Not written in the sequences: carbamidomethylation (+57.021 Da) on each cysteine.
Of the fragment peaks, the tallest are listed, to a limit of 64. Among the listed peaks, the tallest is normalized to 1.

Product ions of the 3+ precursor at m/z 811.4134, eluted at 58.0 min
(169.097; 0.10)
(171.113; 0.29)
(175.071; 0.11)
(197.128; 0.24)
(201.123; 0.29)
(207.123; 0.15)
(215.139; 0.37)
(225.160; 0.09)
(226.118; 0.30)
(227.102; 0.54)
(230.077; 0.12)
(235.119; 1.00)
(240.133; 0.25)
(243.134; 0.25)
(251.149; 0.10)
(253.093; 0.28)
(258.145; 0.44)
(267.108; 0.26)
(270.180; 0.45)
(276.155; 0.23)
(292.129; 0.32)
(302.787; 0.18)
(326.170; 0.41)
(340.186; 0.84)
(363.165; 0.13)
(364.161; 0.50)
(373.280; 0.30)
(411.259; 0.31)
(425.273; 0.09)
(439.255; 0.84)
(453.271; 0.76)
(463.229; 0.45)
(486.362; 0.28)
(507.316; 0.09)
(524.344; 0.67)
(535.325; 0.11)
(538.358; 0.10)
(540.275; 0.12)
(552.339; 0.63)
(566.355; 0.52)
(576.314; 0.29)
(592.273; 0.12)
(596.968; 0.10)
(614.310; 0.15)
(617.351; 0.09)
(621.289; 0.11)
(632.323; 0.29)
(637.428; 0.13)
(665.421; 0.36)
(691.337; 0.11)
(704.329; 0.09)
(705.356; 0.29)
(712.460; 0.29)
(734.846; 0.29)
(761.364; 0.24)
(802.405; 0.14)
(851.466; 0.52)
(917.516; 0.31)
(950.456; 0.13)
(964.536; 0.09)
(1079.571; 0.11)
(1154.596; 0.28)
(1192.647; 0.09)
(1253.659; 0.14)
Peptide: SSTDKLEINHDLDLPHEVIEK
P(correct): 90%
Modified residues: none
Elemental formula: C105H170N28O38
Bonds covered: 9 of 20
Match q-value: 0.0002
Species: Saccharomyces cerevisiae
Measured neutral mass: 2431.218 Da
Termini: one end was not made by the enzyme
Matched peaks:
(169.097; 0.10) n/a
(171.113; 0.29) n/a
(175.071; 0.11) b2
(197.128; 0.24) n/a
(201.123; 0.29) n/a
(207.123; 0.15) n/a
(215.139; 0.37) n/a
(225.160; 0.09) n/a
(226.118; 0.30) n/a
(227.102; 0.54) n/a
(230.077; 0.12) n/a
(235.119; 1.00) n/a
(240.133; 0.25) n/a
(243.134; 0.25) n/a
(251.149; 0.10) n/a
(253.093; 0.28) n/a
(258.145; 0.44) y2-H2O
(267.108; 0.26) n/a
(270.180; 0.45) n/a
(276.155; 0.23) y2
(292.129; 0.32) n/a
(302.787; 0.18) n/a
(326.170; 0.41) n/a
(340.186; 0.84) n/a
(363.165; 0.13) n/a
(364.161; 0.50) n/a
(373.280; 0.30) n/a
(411.259; 0.31) n/a
(425.273; 0.09) n/a
(439.255; 0.84) n/a
(453.271; 0.76) n/a
(463.229; 0.45) n/a
(486.362; 0.28) n/a
(507.316; 0.09) n/a
(524.344; 0.67) n/a
(535.325; 0.11) n/a
(538.358; 0.10) n/a
(540.275; 0.12) n/a
(552.339; 0.63) n/a
(566.355; 0.52) n/a
(576.314; 0.29) n/a
(592.273; 0.12) n/a
(596.968; 0.10) n/a
(614.310; 0.15) b6-H2O
(617.351; 0.09) y5
(621.289; 0.11) n/a
(632.323; 0.29) b6
(637.428; 0.13) n/a
(665.421; 0.36) n/a
(691.337; 0.11) n/a
(704.329; 0.09) n/a
(705.356; 0.29) n/a
(712.460; 0.29) n/a
(734.846; 0.29) b13^2
(761.364; 0.24) b7
(802.405; 0.14) n/a
(851.466; 0.52) y7
(917.516; 0.31) n/a
(950.456; 0.13) n/a
(964.536; 0.09) y8
(1079.571; 0.11) y9
(1154.596; 0.28) n/a
(1192.647; 0.09) y10
(1253.659; 0.14) n/a

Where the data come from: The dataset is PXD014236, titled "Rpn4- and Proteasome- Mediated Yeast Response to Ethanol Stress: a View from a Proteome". organism=Saccharomyces cerevisiae. The sample: medium: YPD. Cleavage enzyme: trypsin. The experiment used Q Exactive HF as its mass spectrometer.